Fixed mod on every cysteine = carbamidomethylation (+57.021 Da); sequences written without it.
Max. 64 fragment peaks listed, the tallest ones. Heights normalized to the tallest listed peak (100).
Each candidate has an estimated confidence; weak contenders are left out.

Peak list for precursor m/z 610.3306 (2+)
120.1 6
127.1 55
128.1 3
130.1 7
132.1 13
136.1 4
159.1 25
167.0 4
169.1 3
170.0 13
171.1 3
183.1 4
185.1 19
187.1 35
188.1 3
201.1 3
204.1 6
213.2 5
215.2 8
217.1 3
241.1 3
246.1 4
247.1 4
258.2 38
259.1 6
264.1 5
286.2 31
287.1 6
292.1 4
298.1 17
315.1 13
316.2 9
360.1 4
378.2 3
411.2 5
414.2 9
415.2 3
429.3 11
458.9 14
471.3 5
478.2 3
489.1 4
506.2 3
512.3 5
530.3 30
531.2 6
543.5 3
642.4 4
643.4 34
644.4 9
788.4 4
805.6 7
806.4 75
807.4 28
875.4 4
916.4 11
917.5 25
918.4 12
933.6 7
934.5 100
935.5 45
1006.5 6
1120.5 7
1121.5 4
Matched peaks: y(1)+ +R[Label:13C(6)15N(4)] at 185.1 | y(2)+ +M at 316.2 | y(3)+ +L at 429.3 | y(4)+ +T at 530.3 | y(5)+ +I at 643.4 | y(6)+ +Y at 806.4 | y(7)+ +Q at 934.5 | y(8)+ +W at 1120.5 | b(2)+ +VW at 286.2 | b(3)+ +Q at 414.2 | y(1)-H2O+ at 167.0 | y(2)-H2O+ at 298.1 | y(3)-H2O+ at 411.2 | y(4)-H2O+ at 512.3 | y(6)-H2O+ at 788.4 | y(7)-H2O+ at 916.4 | y(7)-NH3+ at 917.5 | y(7)-H2O++ at 458.9 | a(2)+ at 258.2 | imm. Y at 136.1 | imm. W at 159.1 | b(3)+ isotope at 415.2 | y(4)+ isotope at 531.2 | y(5)+ isotope at 644.4 | y(6)+ isotope at 807.4 | y(7)-NH3+ isotope at 918.4 | y(7)+ isotope at 935.5 | y(8)+ isotope at 1121.5
Call: VWQYITLMR[Label:13C(6)15N(4)] (prob. 0.99)
Formula: C51[13C]6H88N10[15N]4O13S | Calculated mass: 1218.6459 Da | Error: +0.6 ppm | Organism: Homo sapiens | Observed mass: 1218.647 Da | Order not fixed by the main ion series: none

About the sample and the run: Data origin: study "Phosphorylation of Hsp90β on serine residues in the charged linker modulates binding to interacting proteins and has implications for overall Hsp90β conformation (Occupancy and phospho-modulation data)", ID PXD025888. Source species: Homo sapiens. The mass spectrometer used for acquisition was Orbitrap Fusion. Fragments were measured at unit resolution, so match them within 0.5 m/z.